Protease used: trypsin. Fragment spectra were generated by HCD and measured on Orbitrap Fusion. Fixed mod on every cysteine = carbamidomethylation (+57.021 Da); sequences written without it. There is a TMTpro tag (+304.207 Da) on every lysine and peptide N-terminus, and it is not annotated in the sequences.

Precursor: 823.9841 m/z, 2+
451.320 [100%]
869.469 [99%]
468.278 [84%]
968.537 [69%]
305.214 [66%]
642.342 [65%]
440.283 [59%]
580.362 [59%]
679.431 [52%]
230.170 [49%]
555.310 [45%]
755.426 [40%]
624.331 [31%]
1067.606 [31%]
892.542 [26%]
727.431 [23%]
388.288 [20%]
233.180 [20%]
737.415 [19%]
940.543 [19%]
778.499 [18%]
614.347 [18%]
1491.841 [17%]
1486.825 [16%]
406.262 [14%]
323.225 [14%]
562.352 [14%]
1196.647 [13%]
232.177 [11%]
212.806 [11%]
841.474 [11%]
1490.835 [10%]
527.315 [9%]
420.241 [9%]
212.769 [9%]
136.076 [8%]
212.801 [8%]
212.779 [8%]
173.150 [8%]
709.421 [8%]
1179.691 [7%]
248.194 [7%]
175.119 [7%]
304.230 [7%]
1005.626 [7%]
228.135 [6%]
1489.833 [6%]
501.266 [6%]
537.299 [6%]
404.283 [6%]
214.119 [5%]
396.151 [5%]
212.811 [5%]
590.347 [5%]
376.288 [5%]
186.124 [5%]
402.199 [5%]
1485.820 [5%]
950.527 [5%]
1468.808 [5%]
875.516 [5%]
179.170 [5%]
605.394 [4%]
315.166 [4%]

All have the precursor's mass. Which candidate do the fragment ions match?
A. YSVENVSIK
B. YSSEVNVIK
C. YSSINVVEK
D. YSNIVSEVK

The answer is C. The counts of b and y ions that match are 6 for A, 8 for B, 16 for C and 8 for D.

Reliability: 0.99
Annotated peaks: y1 451.320; b5 869.469; b1 468.278; b6 968.537; tag ion 305.214; b3 642.342; a1 440.283; y2 580.362; y3 679.431; b2 555.310; b4 755.426; b3-H2O 624.331; b7 1067.606; y5 892.542; a4 727.431; b4-H2O 737.415; a6 940.543; y4 778.499; a3 614.347; y2-H2O 562.352; b8 1196.647; a5 841.474; a2 527.315; imm(Y) 136.076; y8 1179.691; y6 1005.626; internal IN 228.135; b2-H2O 537.299; internal NV 214.119; y8^2 590.347; internal NV-CO 186.124; internal SSIN 402.199; b6-H2O 950.527; y5-NH3 875.516; internal SIN 315.166